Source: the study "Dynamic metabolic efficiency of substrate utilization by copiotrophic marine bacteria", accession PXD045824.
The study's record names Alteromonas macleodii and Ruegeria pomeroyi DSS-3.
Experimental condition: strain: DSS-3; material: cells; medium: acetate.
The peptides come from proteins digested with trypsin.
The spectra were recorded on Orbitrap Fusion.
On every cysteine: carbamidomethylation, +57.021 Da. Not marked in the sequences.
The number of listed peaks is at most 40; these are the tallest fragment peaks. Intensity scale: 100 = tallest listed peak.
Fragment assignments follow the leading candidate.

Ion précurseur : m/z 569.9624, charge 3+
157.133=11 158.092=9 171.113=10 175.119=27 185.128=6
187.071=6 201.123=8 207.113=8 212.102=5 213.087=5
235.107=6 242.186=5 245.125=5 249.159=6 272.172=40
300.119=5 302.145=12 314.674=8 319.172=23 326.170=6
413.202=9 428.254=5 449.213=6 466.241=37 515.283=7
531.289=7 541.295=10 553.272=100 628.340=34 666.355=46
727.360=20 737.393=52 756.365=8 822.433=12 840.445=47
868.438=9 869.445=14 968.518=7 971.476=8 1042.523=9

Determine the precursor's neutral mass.
First m/z − 1.00728, then × 3: 1706.865 Da.

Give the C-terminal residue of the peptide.
R (arginine).

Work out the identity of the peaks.
157.133	int. AL-28
158.092	y1-17
175.119	y1
185.128	int. AL
187.071	b2
201.123	int. LS
207.113	int. SF-28
213.087	int. PD
235.107	int. SF
242.186	int. LK
245.125	y2-17
300.119	int. SPD
302.145	y3-17
319.172	y3
326.170	int. PDL
413.202	int. SPDL
428.254	b4
449.213	y4-17
466.241	y4
515.283	b5
553.272	y5
666.355	y6
727.360	b7
737.393	y7
822.433	b8-18
840.445	b8
868.438	y8
1042.523	b10

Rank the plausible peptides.
ADLKSPDLMALSFGSR (0.99)